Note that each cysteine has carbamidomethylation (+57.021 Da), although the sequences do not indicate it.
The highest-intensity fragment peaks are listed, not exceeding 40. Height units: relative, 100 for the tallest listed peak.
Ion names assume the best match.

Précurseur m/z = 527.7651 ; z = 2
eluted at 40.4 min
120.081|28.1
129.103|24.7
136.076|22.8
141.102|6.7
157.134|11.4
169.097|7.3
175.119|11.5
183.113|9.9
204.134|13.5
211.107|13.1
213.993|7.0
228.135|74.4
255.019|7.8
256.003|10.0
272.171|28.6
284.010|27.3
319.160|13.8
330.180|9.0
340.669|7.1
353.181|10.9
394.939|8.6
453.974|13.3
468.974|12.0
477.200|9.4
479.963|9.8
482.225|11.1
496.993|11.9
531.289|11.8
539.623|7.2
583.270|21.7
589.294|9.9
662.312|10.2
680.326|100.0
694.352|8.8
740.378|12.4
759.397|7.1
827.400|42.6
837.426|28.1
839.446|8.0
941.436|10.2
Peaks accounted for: y2 = 204.134 | y3 = 319.160 | y4 = 482.225 | y5 = 583.270 | y6 = 680.326 | y6²⁺ = 340.669 | y7 = 827.400 | y8 = 941.436 | b2 = 228.135 | y1-H2O = 129.103 | y6-H2O = 662.312 | b2-NH3 = 211.107 | internal PTYD = 477.200 | Imm-F = 120.081 | Imm-Y = 136.076
Likeliest peptide: LNFPTYDGK [0.99]
Modifications: none | Formula: C49H71N11O15 | Precursor mass error: +2.4 ppm | Explained intensity: 58% | Bonds covered: 7 of 8 | Neutral mass: 1053.516 Da | Order not shown by the fragments: G8-K9

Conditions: The sample comes from Homo sapiens. Precursors were fragmented using HCD.